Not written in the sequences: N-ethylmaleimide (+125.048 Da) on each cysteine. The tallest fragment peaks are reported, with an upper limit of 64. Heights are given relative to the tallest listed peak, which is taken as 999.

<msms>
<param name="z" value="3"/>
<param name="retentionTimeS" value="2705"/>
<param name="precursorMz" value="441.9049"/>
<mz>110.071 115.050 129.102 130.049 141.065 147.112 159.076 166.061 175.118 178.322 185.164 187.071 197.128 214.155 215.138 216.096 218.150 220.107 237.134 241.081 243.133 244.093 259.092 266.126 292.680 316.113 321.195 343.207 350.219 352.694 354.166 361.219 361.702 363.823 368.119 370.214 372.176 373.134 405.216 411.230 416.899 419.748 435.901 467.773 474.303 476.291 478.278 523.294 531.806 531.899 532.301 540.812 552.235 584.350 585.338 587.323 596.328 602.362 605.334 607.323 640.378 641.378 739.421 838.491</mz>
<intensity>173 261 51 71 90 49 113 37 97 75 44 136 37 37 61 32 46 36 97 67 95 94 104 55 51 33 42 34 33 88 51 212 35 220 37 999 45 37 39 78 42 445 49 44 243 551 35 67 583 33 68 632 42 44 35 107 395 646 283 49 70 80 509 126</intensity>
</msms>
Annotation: 175.118 y1, 361.219 y3, 474.303 y4, 602.362 y5, 739.421 y6, 370.214 y6++, 838.491 y7, 419.748 y7++, 476.291 y8++, 540.812 y9++, 605.334 y10++, 115.050 b2, 244.093 b3, 373.134 b4, 343.207 y3-H2O, 584.350 y5-H2O, 585.338 y5-NH3, 292.680 y5-H2O++, 361.702 y6-NH3++, 467.773 y8-NH3++, 531.806 y9-H2O++, 532.301 y9-NH3++, 596.328 y10-H2O++, 216.096 a3, 435.901 p-H2O+++, 159.076 internal GE-CO, 187.071 internal GE, 215.138 internal EL-CO, 237.134 internal VH, 241.081 internal EE-H2O, 243.133 internal EL, 259.092 internal EE, 266.126 internal HQ, 316.113 internal GEE, 350.219 internal LVH, 354.166 internal EEL-H2O, 372.176 internal EEL, 478.278 internal LVHQ, 110.071 imm(H)
Proposed peptides:
- GGEELVHQLSVR	99%
Cleavages seen: 9 of 11; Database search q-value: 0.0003; Precursor neutral mass: 1322.693 Da

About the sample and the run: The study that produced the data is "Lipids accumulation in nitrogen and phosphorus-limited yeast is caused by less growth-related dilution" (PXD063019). The study's record names Yarrowia lipolytica and Rhodotorula toruloides. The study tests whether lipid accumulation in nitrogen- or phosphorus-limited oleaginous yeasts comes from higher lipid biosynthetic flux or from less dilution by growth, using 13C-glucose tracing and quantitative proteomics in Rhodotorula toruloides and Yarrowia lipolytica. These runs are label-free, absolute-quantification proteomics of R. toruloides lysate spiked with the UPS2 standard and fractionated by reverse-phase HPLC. Sample details: strain: IFO0880; material: cells; method: label-free data-dependent acquisition, Orbitrap Fusion Lumos. Proteins were digested with trypsin. Fragmentation was done with HCD.